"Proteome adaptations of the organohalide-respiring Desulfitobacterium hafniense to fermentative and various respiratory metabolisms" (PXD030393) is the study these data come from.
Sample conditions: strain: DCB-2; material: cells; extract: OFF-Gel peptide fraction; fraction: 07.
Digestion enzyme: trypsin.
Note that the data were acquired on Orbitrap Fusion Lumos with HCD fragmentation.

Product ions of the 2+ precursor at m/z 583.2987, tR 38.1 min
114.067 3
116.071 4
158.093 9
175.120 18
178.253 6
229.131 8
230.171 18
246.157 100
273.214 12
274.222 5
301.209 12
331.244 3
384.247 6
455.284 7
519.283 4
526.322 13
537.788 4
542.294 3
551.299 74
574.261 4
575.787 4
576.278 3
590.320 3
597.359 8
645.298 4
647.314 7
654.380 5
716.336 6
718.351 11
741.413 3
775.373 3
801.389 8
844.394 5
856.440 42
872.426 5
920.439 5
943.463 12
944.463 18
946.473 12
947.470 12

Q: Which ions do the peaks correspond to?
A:
175.120	y1
246.157	y2
576.278	y6
647.314	y7
718.351	y8
301.209	b1
519.283	b3
590.320	b4
920.439	b8
158.093	y1-NH3
229.131	y2-NH3
801.389	y9-CH4SO
384.247	b2-CH4SO
455.284	b3-CH4SO
526.322	b4-CH4SO
597.359	b5-CH4SO
654.380	b6-CH4SO
741.413	b7-CH4SO
856.440	b8-CH4SO
273.214	a1
551.299	p-CH4SO++
230.171	intact tag

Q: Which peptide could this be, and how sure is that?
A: (tmt)-AM(ox)AAAGSDAR - 99%